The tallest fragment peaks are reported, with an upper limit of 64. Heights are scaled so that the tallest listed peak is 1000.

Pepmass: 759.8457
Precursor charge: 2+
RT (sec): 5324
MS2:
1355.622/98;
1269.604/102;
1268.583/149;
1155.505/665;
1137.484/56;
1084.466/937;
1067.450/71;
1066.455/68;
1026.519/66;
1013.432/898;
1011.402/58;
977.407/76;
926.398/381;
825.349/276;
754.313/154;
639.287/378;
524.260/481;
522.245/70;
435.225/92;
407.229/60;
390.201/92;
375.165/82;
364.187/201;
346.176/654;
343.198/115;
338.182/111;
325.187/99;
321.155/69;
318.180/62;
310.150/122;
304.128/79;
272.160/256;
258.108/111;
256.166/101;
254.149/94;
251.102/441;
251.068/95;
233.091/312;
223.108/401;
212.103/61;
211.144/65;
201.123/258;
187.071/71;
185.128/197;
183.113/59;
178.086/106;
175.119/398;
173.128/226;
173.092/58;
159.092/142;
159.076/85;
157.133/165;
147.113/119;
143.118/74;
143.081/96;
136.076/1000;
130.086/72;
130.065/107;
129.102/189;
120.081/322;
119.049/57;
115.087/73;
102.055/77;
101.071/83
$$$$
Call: YSLAASTADDWYR [high, 99%]
Molecular formula: C68H95N17O23
Calculated mass: 1517.6787 Da
Explained intensity: 81%
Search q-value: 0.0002
Protein match: Membrane-associated 30 kDa chloroplastic (D9Q98_001461, A0A9D4U1Y9)
Taxon: Chlorella vulgaris
Precursor neutral mass: 1517.677 Da
Ions assigned:
115.087 → int AA-CO
136.076 → Y immonium
143.081 → int AA
157.133 → int LA-CO
159.076 → int AS
159.092 → W immonium
173.092 → int TA
173.128 → int SL-CO
175.119 → y1
183.113 → int SL-H2O
185.128 → int LA
187.071 → int AD
201.123 → int SL
223.108 → a2
233.091 → b2-H2O
251.102 → b2
254.149 → int SLA-H2O
256.166 → int LAA
272.160 → int SLA
321.155 → y2-NH3
338.182 → y2
343.198 → int SLAA
346.176 → b3-H2O
364.187 → b3
407.229 → a4
435.225 → b4
524.260 → y3
639.287 → y4
754.313 → y5
825.349 → y6
926.398 → y7
1013.432 → y8
1066.455 → y9-H2O
1067.450 → y9-NH3
1084.466 → y9
1137.484 → y10-H2O
1155.505 → y10
1268.583 → y11
1355.622 → y12

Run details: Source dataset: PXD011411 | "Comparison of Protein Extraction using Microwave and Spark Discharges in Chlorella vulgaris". Species: Chlorella vulgaris. Recorded for this sample: material: whole cells; treatment: spark discharge; extract: pellet; time: directly processed. Digestion protease: trypsin. The spectra come from Q Exactive, and fragmentation was by HCD.